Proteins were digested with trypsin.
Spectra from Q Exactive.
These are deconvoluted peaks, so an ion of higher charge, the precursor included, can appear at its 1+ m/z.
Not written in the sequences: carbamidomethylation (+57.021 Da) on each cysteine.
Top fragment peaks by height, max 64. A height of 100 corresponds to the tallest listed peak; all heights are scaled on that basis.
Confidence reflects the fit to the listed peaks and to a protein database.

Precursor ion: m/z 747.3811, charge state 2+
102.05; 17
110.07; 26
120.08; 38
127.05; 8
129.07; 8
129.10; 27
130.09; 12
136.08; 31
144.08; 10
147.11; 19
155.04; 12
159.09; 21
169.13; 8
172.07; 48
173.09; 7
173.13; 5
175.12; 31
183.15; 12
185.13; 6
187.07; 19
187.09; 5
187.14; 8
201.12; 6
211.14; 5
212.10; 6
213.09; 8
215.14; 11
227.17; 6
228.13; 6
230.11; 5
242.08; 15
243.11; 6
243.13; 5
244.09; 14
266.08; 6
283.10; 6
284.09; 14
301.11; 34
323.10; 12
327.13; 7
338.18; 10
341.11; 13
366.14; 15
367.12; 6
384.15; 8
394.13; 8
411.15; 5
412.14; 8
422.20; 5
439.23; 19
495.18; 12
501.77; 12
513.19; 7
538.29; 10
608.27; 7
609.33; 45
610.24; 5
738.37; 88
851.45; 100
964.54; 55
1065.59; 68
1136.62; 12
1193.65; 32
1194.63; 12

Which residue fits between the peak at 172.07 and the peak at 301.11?
Gap of 129.04 observed, consistent with residue mass 129.04 for glutamate (E).

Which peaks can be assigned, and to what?
102.05 (imm(E)) | 129.07 (internal GA) | 136.08 (imm(Y)) | 144.08 (a2) | 155.04 (b2-NH3) | 172.07 (b2) | 173.09 (internal AT) | 173.13 (internal VT-CO) | 175.12 (y1) | 187.07 (internal GE) | 187.14 (internal TL-CO) | 201.12 (internal VT) | 212.10 (internal GAT-H2O) | 215.14 (internal TL) | 227.17 (internal LI) | 230.11 (internal GAT) | 243.13 (internal IE) | 244.09 (internal GEG) | 283.10 (b3-H2O) | 284.09 (b3-NH3) | 301.11 (b3) | 338.18 (y2) | 341.11 (b4-NH3) | 412.14 (b5-NH3) | 422.20 (y3-NH3) | 439.23 (y3) | 513.19 (b6-NH3) | 538.29 (y4) | 609.33 (y5) | 738.37 (y6) | 851.45 (y7) | 964.54 (y8) | 1065.59 (y9) | 1136.62 (y10) | 1193.65 (y11)

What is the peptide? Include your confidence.
NGEGATLIEAVTYR
Reliability: confident

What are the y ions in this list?
y1, y2, y3, y4, y5, y6, y7, y8, y9, y10 and y11.

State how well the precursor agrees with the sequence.
With a calculated m/z of 747.3834, the error comes to -3.0 ppm.

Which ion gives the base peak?
Ion y7 is the peak at m/z 851.45: the last 7 residues (IEAVTYR), charge 1+.

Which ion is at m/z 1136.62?
At m/z 1136.62: y10, corresponding to the last 10 residues (ATLIEAVTYR), charge 1+.